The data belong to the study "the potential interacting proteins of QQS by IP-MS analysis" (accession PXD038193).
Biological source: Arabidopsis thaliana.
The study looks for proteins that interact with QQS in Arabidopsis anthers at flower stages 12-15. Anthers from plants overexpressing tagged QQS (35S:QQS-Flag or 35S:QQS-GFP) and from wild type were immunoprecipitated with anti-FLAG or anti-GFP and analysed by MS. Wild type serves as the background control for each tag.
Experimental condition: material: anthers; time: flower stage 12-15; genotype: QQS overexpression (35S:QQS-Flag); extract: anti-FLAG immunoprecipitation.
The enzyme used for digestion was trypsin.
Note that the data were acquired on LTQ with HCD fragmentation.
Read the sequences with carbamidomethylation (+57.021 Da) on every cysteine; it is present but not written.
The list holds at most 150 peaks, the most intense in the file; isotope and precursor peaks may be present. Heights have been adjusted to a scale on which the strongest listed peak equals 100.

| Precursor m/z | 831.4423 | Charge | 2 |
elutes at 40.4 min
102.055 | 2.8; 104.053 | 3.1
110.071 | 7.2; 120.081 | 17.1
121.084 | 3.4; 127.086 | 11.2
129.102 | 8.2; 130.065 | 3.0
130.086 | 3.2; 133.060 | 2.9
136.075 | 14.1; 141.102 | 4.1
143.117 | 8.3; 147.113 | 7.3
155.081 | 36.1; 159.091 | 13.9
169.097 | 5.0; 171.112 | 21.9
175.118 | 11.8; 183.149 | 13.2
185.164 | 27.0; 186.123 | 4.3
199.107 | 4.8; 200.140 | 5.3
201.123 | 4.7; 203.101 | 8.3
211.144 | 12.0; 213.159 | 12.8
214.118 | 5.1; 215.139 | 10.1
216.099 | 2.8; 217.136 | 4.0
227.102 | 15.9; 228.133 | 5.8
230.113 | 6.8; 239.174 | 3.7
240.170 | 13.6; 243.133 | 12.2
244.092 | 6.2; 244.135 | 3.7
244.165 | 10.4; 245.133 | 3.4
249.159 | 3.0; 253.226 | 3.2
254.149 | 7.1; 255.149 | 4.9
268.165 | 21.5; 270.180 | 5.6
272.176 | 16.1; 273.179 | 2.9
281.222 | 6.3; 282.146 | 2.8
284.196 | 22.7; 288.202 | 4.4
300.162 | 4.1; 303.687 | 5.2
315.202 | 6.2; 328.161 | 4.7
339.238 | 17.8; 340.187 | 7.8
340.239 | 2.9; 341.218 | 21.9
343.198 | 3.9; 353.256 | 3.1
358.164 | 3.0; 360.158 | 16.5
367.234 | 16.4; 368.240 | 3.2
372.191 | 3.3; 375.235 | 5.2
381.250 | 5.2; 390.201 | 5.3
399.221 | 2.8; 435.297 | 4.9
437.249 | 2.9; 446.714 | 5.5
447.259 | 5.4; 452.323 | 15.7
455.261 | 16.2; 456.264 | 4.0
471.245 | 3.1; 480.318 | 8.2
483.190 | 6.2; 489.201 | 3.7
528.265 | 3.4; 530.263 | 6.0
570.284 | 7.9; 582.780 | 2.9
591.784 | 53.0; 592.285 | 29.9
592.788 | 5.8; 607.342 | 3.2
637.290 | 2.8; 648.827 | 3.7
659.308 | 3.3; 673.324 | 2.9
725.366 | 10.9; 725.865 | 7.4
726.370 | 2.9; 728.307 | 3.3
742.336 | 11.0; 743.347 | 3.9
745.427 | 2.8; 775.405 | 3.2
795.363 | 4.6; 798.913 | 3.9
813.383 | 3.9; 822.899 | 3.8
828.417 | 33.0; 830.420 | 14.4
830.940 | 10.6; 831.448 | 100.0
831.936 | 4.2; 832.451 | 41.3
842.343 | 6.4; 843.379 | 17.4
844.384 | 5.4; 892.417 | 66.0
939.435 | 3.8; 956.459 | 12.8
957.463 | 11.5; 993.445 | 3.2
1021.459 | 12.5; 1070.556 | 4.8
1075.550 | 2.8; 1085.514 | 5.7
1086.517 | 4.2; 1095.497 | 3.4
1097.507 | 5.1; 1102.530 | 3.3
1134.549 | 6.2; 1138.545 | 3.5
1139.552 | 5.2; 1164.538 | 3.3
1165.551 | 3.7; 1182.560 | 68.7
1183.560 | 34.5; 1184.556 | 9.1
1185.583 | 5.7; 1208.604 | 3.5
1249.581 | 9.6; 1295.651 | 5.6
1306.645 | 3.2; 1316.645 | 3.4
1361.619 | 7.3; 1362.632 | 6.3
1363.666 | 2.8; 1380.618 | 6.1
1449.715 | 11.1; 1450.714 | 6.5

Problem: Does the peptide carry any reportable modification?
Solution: No, none to report.

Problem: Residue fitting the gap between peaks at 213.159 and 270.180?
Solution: The residue mass of glycine (G) is 57.021, which matches the gap of 57.021.

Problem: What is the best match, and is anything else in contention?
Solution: IVGPLPELTGDDNPPK (very high)

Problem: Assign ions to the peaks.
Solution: E immonium 102.055, y1-H2O 129.102, y1-NH3 130.086, y1 147.113, a2 185.164, b2 213.159, y2 244.165, int(VGP) 254.149, int(GPL) 268.165, b3 270.180, a4 339.238, int(LPE) 340.187, a4 M+1 340.239, y3 341.218, b4 367.234, b4 M+1 368.240, y4-H2O 437.249, a5 452.323, y4 455.261, y4 M+1 456.264, b5 480.318, y5 570.284, y11-H2O++ 582.780, y11++ 591.784, y11++ M+1 592.285, y11++ M+2 592.788, y14++ 725.366, y14++ M+1 725.865, y14++ M+2 726.370, y7 742.336, y8 843.379, y8 M+1 844.384, y9-NH3 939.435, y9 956.459, y9 M+1 957.463, y10 1085.514, y10 M+1 1086.517, y11 1182.560, y11 M+1 1183.560, y11 M+2 1184.556, y12 1295.651, y14 1449.715, y14 M+1 1450.714
Likely co-fragmented peptide: AVLMDLEPGTM[Oxidation]DSLR/2 at m/z 832.41, with b2 171.112, y1 175.118, b3 284.196, y2 288.202, y3 375.235, b5 530.263, y7 795.363, y8 892.417, y9 1021.459, y10 1134.549, y12 1380.618